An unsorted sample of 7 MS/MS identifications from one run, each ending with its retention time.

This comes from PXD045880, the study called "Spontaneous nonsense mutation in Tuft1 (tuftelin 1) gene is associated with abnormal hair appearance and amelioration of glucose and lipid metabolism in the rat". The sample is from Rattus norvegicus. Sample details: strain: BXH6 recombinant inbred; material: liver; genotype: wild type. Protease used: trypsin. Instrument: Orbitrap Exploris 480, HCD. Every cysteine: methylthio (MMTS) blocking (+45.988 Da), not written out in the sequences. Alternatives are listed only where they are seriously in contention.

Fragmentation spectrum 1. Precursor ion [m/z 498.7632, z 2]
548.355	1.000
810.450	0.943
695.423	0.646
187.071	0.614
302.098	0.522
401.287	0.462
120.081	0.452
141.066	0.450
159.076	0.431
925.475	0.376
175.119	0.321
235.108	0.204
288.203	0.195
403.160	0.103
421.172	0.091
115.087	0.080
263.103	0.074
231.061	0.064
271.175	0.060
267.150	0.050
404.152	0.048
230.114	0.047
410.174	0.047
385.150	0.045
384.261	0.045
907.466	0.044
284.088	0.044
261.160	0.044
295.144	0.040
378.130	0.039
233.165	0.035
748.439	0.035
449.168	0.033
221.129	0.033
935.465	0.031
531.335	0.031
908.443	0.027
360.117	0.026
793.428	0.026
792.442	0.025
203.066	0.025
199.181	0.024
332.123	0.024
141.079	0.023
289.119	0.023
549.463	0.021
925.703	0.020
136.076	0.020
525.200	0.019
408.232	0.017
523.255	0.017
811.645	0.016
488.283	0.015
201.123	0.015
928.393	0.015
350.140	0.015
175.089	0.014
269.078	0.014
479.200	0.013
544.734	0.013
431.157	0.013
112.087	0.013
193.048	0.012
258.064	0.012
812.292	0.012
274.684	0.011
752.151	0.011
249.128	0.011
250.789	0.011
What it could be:
1. ADDFFLLR (secure, 99%)
Explained peaks:
mz,ion
112.087,imm R-NH3
120.081,imm F
159.076,a2
175.119,y1
187.071,b2
203.066,internal DD-CO
231.061,internal DD
233.165,internal FL-CO
235.108,internal DF-CO
261.160,internal FL
263.103,internal DF
267.150,internal FF-CO
271.175,y2-NH3
274.684,y4²⁺
284.088,b3-H2O
288.203,y2
295.144,internal FF
302.098,b3
378.130,internal DDF
384.261,y3-NH3
401.287,y3
410.174,internal DFF
421.172,a4
431.157,b4-H2O
449.168,b4
523.255,internal DFFL
525.200,internal DDFF
548.355,y4
695.423,y5
792.442,y6-H2O
793.428,y6-NH3
810.450,y6
907.466,y7-H2O
908.443,y7-NH3
925.475,y7
Retention time: 91.3 min

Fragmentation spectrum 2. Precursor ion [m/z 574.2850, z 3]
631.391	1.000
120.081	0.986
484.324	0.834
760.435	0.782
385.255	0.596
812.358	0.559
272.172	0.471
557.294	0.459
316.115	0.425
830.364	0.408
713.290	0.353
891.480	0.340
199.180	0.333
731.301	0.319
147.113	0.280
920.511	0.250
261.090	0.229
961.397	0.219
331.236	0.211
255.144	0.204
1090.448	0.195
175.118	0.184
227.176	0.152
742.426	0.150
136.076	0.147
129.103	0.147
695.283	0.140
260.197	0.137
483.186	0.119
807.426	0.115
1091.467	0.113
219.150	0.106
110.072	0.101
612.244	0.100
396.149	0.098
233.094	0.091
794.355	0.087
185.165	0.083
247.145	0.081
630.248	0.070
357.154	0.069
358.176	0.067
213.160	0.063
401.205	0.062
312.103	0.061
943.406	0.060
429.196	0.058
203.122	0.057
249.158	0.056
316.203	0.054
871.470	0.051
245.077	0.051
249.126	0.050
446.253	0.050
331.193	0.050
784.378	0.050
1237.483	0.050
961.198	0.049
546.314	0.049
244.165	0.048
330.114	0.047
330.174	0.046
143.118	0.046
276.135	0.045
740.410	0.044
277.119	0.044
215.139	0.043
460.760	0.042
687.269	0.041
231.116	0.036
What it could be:
1. EEHSFTVMEFVLPR (secure, 99%)
Explained peaks:
mz,ion
110.072,imm H
120.081,imm F
175.118,y1
185.165,internal VL-CO
203.122,internal VM-CO
213.160,internal VL
219.150,internal FV-CO
231.116,internal VM
233.094,b4-H2O²⁺
247.145,internal FV
255.144,y2-NH3
261.090,internal ME
272.172,y2
277.119,internal EF
316.203,y5²⁺
357.154,b6-H2O²⁺
385.255,y3
396.149,b3
483.186,b4
484.324,y4
612.244,b5-H2O
630.248,b5
631.391,y5
713.290,b6-H2O
731.301,b6
742.426,y6-H2O
760.435,y6
812.358,b7-H2O
830.364,b7
891.480,y7
943.406,b8-H2O
961.397,b8
1090.448,b9
Retention time: 98.5 min

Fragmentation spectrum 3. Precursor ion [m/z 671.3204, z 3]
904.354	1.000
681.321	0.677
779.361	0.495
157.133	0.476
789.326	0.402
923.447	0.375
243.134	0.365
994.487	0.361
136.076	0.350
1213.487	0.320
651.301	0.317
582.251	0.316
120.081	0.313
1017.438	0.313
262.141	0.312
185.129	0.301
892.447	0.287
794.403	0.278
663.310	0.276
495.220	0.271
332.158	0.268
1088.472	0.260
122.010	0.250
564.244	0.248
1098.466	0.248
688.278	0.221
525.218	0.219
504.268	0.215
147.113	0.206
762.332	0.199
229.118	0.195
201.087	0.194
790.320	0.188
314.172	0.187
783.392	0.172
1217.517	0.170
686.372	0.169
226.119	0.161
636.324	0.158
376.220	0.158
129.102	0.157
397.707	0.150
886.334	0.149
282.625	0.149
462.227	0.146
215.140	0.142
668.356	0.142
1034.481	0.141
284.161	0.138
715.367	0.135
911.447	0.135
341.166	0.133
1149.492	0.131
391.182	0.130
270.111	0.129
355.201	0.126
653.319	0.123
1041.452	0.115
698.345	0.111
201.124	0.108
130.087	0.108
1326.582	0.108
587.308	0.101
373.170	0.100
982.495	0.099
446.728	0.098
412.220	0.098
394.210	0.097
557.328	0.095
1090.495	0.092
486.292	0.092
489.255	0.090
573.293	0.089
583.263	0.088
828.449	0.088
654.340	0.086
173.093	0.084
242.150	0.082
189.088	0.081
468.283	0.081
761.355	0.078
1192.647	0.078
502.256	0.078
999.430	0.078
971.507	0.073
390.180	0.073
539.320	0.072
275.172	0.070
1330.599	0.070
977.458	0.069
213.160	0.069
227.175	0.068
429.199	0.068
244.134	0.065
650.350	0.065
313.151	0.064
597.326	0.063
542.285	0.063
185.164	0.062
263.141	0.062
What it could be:
1. LASTLAELDGCLQM[+15.9949]LEDK (secure, 99%)
Explained peaks:
mz,ion
129.102,y1-H2O
130.087,y1-NH3
147.113,y1
157.133,a2
185.129,b2
244.134,y2-H2O
262.141,y2
314.172,internal LAE
355.201,b4-H2O
373.170,y3-H2O
390.180,y6²⁺
391.182,y3
429.199,internal AELD
446.728,y7²⁺
468.283,b5-H2O
486.292,b5
504.268,y4
539.320,b6-H2O
557.328,b6
587.308,y5-CH4SO
651.301,y5
668.356,b7-H2O
686.372,b7
715.367,y6-CH4SO
761.355,y6-H2O
762.332,y6-NH3
779.361,y6
828.449,y7-CH4SO
892.447,y7
971.507,b10
1041.452,y8
1098.466,y9
1149.492,y10-CH4SO
1213.487,y10
1326.582,y11
Retention time: 129.9 min

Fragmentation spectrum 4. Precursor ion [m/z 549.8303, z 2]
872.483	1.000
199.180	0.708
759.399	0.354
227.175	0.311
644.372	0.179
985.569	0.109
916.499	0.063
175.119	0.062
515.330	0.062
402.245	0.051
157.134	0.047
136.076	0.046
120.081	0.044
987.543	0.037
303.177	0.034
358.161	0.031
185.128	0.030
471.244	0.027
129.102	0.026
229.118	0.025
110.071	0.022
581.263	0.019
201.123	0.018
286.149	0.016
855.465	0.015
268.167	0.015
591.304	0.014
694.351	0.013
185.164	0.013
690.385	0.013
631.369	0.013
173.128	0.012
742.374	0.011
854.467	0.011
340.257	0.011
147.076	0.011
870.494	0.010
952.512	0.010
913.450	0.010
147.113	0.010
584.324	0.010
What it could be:
1. IILDELVQR (secure, 99%)
Explained peaks:
mz,ion
175.119,y1
199.180,a2
201.123,internal LD-CO
227.175,b2
229.118,internal LD
286.149,y2-NH3
303.177,y2
340.257,b3
358.161,internal LDE
402.245,y3
471.244,internal ILDE
515.330,y4
584.324,b5
644.372,y5
742.374,y6-NH3
759.399,y6
854.467,y7-H2O
872.483,y7
985.569,y8
Retention time: 81.6 min

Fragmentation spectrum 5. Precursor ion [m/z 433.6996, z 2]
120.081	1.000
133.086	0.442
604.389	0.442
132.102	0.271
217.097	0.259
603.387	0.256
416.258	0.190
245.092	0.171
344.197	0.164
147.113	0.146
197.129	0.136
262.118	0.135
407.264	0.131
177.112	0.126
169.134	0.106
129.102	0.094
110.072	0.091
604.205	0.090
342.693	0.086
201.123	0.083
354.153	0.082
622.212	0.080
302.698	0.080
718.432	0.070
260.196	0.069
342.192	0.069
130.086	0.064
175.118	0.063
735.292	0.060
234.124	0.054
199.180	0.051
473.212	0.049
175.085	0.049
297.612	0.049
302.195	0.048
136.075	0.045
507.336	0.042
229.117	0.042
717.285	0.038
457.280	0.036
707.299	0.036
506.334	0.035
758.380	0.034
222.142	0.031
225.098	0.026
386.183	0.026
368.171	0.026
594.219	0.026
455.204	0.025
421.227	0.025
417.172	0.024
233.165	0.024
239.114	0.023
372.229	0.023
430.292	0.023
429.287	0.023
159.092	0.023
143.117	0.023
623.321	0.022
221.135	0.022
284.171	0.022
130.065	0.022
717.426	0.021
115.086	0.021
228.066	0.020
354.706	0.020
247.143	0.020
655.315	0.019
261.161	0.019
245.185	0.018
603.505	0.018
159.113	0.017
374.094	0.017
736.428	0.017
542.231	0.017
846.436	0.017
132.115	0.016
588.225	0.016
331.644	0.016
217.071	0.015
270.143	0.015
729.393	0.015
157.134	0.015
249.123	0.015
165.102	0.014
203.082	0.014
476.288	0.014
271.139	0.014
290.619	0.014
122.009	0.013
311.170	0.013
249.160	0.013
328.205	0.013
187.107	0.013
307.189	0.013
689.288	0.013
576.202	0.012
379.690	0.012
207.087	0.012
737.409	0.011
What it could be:
1. FTHSCLL (probable, 95%)
Explained peaks:
mz,ion
110.072,imm H
120.081,imm F
132.102,y1
245.185,y2
249.123,b2
368.171,b3-H2O
374.094,internal HSC
386.183,b3
455.204,b4-H2O
473.212,b4
594.219,a5
604.205,b5-H2O
622.212,b5
707.299,a6
717.285,b6-H2O
735.292,b6
Retention time: 67.8 min

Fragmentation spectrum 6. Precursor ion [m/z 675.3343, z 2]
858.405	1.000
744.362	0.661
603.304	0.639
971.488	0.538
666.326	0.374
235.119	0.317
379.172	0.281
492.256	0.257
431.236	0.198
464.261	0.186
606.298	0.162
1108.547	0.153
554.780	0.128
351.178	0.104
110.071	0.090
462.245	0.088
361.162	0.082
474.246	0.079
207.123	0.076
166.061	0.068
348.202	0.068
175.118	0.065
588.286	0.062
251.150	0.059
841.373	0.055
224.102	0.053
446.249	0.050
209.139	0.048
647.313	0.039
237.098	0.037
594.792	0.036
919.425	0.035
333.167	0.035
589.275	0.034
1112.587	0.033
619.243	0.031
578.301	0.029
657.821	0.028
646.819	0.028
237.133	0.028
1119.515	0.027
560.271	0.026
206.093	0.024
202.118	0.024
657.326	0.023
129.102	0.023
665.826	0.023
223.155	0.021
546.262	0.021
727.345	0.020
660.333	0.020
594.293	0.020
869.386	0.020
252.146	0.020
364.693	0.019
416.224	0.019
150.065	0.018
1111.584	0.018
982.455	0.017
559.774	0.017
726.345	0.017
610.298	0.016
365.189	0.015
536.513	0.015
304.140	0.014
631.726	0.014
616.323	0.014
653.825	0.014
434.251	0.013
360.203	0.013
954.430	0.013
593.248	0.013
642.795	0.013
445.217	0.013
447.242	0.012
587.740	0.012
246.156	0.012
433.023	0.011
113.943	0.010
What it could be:
1. GSPHINPTDANAR (secure, 99%)
Explained peaks:
mz,ion
110.071,imm H
175.118,y1
207.123,internal PH-CO
223.155,internal HI-CO
224.102,b3-H2O
235.119,internal PH
246.156,y2
251.150,internal HI
348.202,internal PHI
351.178,a4
361.162,b4-H2O
379.172,b4
431.236,y4
462.245,internal PHIN
464.261,a5
474.246,b5-H2O
492.256,b5
546.262,y5
554.780,y10²⁺
578.301,a6
589.275,b6-NH3
594.293,y11-H2O²⁺
594.792,y11-NH3²⁺
603.304,y11²⁺
606.298,b6
646.819,y12²⁺
647.313,y6
666.326,parent-H2O²⁺
726.345,y7-H2O
744.362,y7
841.373,y8-NH3
858.405,y8
919.425,b9
971.488,y9
1108.547,y10
Retention time: 24.3 min

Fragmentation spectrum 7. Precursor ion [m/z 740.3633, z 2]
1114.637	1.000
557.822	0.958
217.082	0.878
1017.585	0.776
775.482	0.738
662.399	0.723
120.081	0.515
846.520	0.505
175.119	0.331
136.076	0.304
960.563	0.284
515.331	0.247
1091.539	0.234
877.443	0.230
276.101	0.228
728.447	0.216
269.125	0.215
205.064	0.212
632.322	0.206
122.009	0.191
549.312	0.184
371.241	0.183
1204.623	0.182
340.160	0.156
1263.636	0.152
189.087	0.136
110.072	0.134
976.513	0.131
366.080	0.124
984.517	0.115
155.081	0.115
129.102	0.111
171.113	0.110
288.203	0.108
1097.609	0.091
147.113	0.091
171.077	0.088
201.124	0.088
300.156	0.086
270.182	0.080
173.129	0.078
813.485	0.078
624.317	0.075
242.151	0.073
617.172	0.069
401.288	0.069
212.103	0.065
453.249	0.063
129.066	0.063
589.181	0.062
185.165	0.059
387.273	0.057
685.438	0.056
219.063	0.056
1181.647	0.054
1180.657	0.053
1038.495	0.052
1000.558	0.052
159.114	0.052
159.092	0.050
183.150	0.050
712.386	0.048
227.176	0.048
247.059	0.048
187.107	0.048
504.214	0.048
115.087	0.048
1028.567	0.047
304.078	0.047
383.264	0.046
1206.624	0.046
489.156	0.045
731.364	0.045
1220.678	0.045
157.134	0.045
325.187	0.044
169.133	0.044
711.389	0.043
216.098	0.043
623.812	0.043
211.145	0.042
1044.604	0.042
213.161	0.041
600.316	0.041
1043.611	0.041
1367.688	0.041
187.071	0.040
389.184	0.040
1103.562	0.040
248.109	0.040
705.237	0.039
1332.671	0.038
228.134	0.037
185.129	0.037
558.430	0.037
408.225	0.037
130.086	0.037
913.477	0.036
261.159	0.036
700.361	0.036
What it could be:
1. TDCPGNALFNLLR (secure, 99%)
Explained peaks:
mz,ion
120.081,imm F
155.081,internal PG
157.134,internal AL-CO
175.119,y1
185.129,internal AL
189.087,a2
217.082,b2
219.063,internal CP-CO
227.176,internal LL
228.134,internal NL
247.059,internal CP
261.159,internal LF
269.125,internal PGN
288.203,y2
304.078,internal CPG
340.160,internal PGNA
366.080,b3
401.288,y3
453.249,internal PGNAL
515.331,y4
549.312,y10-NH3²⁺
557.822,y10²⁺
600.316,internal PGNALF
617.172,b6-NH3
623.812,y11-NH3²⁺
632.322,y11²⁺
662.399,y5
705.237,b7
775.482,y6
846.520,y7
960.563,y8
1000.558,y9-NH3
1017.585,y9
1097.609,y10-NH3
1114.637,y10
1263.636,y11
Retention time: 117.0 min